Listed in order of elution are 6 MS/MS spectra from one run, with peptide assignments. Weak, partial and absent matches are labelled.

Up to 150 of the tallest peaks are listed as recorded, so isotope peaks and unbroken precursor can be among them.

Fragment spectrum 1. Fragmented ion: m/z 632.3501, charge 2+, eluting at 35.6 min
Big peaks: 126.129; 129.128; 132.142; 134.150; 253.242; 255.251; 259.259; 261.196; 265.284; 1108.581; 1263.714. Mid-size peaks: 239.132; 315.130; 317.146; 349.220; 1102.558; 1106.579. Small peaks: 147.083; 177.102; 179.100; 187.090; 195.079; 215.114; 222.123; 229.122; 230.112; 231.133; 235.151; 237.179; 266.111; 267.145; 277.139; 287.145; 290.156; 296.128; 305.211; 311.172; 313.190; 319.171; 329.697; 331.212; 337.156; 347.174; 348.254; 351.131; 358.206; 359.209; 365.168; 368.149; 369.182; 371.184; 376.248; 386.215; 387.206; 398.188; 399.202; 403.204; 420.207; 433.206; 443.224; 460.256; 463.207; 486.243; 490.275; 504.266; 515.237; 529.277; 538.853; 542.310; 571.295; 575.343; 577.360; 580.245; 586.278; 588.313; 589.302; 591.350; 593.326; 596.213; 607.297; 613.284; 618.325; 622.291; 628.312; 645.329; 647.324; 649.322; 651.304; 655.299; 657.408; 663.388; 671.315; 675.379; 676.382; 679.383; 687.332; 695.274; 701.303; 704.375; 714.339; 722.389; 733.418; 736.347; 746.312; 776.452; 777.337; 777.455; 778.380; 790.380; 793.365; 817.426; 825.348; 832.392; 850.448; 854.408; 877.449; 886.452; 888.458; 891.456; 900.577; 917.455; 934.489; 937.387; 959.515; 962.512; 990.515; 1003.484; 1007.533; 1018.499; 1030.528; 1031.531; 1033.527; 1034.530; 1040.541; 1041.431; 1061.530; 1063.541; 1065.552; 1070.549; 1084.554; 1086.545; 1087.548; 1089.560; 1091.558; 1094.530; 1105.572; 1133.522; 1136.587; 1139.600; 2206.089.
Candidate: [+304.2071]-AAQTGAEGVR
Conf.: fairly high, 90%
Identified fragments:
reporter ion	126.129
reporter ion	129.128
reporter ion	132.142
reporter ion	134.150
y3	331.212
a1	348.254
b1	376.248
y4-NH3	443.224
y4	460.256
y6-NH3	571.295
b3	575.343
y6	588.313
b5	733.418
y8	817.426
y9	888.458
b8	990.515

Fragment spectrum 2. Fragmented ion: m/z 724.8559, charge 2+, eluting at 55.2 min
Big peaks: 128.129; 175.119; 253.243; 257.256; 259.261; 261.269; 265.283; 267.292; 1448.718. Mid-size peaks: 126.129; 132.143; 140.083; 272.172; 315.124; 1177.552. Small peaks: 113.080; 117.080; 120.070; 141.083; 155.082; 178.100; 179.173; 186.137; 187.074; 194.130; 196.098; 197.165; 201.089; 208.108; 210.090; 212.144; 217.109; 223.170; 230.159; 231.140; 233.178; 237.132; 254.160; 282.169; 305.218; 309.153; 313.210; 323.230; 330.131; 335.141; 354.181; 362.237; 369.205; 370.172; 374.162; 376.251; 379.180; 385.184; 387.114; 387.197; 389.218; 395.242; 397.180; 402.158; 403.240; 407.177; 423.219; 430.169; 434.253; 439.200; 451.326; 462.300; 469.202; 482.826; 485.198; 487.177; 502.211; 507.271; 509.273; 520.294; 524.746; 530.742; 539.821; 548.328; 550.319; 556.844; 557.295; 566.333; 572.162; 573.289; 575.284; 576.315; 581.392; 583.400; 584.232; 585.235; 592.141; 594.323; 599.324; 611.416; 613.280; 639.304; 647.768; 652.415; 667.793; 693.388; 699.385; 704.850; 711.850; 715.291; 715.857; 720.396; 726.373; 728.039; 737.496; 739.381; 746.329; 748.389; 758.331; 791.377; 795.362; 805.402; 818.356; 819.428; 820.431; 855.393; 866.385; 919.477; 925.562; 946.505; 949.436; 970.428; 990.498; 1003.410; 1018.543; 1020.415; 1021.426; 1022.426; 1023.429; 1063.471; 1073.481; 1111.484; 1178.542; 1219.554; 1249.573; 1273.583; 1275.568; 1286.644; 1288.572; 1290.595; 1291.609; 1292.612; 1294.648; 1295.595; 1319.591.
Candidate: [+304.2071]-ASMPGAQDDPR
Conf.: high, 98%
Identified fragments:
reporter ion	126.129
reporter ion	128.129
reporter ion	132.143
y1	175.119
y2-H2O	254.160
y2	272.172
y3-NH3	370.172
b1	376.251
y3	387.197
y4-NH3	485.198
a3	566.333
b3-H2O	576.315
b3	594.323
precursor-H2O²⁺	715.857
b5	748.389
y7	758.331
b6	819.428
b6 13C	820.431
y8	855.393
y10	1073.481
b9	1177.552
precursor	1448.718

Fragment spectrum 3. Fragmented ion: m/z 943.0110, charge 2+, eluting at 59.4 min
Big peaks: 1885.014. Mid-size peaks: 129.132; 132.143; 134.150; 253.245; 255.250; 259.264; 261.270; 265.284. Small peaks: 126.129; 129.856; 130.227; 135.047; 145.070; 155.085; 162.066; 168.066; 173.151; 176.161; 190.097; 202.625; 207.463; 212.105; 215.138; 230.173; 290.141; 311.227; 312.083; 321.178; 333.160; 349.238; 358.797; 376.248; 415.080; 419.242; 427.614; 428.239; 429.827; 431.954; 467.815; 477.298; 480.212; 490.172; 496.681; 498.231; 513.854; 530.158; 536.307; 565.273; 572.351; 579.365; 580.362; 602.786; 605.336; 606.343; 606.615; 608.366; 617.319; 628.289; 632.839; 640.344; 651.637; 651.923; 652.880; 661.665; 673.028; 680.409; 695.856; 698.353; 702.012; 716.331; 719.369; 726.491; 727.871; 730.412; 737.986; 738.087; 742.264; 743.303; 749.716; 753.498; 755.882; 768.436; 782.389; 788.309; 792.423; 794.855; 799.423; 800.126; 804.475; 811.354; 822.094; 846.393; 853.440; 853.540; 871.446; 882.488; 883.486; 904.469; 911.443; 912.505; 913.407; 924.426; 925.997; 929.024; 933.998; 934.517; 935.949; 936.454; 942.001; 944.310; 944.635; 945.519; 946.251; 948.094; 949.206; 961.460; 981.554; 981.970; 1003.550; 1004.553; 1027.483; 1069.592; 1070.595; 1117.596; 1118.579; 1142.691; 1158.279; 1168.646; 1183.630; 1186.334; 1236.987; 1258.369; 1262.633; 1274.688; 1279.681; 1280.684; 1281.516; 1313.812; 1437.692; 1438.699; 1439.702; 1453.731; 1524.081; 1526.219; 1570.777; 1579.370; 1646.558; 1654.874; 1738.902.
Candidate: [+304.2071]-ATEPGGSVNSTEK[+304.2071]
Conf.: low, 60%
Also possible: something unlisted (low, 40%)
Identified fragments:
reporter ion	126.129
reporter ion	129.132
reporter ion	132.143
reporter ion	134.150
b1	376.248
b2	477.298
y2	580.362
b3	606.343
y10²⁺	640.344
y11-H2O²⁺	695.856
y4	768.436
b6-H2O	799.423
y5	882.488
y5 13C	883.486
b7	904.469
precursor-H2O²⁺	933.998
y6	981.554
b8	1003.550
b8 13C	1004.553
b9	1117.596
y10-NH3	1262.633
y10	1279.681
y10 13C	1280.684
precursor	1885.014

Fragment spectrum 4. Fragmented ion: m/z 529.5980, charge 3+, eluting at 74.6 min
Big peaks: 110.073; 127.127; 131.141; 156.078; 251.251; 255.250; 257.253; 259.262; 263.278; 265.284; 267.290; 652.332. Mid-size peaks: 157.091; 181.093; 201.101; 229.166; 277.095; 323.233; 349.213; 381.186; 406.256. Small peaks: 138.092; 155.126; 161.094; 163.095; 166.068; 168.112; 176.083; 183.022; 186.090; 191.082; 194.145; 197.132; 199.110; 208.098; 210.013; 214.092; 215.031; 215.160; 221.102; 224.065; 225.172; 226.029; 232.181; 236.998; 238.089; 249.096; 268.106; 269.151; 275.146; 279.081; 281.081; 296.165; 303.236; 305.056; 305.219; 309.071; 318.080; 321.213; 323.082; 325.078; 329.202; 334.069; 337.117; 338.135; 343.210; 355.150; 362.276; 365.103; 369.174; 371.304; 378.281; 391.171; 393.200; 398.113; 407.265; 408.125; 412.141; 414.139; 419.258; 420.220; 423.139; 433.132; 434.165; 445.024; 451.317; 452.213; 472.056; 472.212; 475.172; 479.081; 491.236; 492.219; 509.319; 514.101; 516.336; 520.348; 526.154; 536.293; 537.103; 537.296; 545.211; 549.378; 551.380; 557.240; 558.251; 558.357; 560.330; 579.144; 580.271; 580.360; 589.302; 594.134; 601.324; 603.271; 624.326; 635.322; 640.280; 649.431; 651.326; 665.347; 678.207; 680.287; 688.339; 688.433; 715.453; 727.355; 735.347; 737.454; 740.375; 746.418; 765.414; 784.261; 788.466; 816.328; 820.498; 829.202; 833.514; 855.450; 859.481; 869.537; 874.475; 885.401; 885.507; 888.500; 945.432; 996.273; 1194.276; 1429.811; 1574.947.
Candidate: [+304.2071]-TMDISPEQPQH
Conf.: fairly high, 90%
Identified fragments:
Imm-H	110.073
reporter ion	127.127
reporter ion	131.141
y1	156.078
y3	381.186
b1	406.256
PEQP internal	452.213
y4-H2O	491.236
y4-NH3	492.219
PEQPQ internal	580.271
a3	624.326
b3	652.332
y6	735.347
b4	765.414

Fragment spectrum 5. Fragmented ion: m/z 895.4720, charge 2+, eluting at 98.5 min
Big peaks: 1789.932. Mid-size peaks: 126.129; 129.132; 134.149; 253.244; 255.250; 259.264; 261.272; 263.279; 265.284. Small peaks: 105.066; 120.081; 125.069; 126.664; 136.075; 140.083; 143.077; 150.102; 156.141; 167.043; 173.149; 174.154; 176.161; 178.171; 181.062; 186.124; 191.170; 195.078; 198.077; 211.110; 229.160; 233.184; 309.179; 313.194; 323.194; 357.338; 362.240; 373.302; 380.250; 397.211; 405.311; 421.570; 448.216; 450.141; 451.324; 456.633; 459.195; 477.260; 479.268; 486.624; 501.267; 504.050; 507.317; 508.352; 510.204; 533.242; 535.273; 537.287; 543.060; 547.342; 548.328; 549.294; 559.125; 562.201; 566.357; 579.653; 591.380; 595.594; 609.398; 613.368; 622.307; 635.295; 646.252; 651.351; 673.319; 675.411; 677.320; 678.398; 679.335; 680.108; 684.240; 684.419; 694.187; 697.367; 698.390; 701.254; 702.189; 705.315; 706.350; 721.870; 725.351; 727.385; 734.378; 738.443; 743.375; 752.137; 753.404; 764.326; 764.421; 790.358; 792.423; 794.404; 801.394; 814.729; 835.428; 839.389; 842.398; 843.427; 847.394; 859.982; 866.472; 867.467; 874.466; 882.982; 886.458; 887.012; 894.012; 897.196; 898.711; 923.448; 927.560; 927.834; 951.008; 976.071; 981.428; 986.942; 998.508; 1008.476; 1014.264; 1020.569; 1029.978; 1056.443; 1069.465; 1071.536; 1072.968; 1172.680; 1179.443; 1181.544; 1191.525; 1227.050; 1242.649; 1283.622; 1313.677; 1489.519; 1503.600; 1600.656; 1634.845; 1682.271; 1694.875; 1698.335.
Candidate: [+304.2071]-GDAMIMEETGK[+304.2071]
Conf.: fairly high, 90%
Identified fragments:
reporter ion	126.129
reporter ion	129.132
reporter ion	134.149
b1	362.240
y1	451.324
b2	477.260
y3-H2O	591.380
y3	609.398
b4	679.335
y10-NH3²⁺	706.350
y4	738.443
b5	792.423
y5	867.467
precursor-H2O²⁺	886.458
b6	923.448
y6	998.508
b8	1181.544
y8	1242.649
y9	1313.677
precursor	1789.932

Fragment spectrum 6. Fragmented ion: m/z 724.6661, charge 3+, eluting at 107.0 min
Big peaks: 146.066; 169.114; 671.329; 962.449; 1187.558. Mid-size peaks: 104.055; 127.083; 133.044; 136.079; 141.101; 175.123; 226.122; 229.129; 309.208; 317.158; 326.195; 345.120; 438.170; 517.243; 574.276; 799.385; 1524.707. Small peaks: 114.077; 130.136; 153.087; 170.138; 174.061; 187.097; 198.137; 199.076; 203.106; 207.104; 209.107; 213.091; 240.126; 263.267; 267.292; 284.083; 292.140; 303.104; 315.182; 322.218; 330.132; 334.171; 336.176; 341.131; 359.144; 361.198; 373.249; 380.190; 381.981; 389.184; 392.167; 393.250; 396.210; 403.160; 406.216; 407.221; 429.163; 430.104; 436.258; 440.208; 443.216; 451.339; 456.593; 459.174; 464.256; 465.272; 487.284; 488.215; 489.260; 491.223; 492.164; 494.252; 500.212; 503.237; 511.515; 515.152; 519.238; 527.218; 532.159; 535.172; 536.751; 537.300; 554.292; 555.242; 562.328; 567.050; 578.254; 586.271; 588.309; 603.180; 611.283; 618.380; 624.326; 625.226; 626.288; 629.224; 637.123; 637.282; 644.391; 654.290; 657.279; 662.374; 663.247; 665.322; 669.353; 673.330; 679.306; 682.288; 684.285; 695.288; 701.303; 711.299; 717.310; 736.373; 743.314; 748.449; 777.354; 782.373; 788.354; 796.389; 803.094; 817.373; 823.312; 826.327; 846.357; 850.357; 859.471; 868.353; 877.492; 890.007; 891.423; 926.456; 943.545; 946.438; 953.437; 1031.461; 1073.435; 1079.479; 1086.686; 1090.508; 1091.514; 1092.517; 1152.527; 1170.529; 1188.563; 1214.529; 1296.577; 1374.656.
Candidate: [+42.0106]-MEGDGPVASVPQYQPAC[+57.0215]PAR
Conf.: high, 99%
Identified fragments:
Imm-M	104.055
reporter ion	130.136
Imm-C(cam)	133.044
a1	146.066
b1	174.061
y2-NH3	229.129
b2	303.104
PQY internal	389.184
y4	503.237
PQYQ internal	517.243
y5	574.276
b6	629.224
y6	671.329
y7	799.385
b9-H2O	868.353
y18-H2O²⁺	926.456
y8	962.449
y9	1090.508
y9 13C	1091.514
y9 13C2	1092.517
y10-NH3	1170.529
y10	1187.558
y10 13C	1188.563

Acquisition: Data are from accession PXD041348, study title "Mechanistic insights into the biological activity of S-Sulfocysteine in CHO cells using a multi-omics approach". The sample was taken from Cricetulus griseus. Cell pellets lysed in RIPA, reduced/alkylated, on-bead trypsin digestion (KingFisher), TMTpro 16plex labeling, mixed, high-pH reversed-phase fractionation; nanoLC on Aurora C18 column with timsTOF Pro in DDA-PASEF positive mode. Recorded for this sample: run type: fraction series; strain: CHO-K1 GS; material: cells; extract: tryptic peptides, high pH reversed-phase fraction; fraction: fraction 1. The enzyme used for digestion was trypsin. Instrument | timsTOF Pro.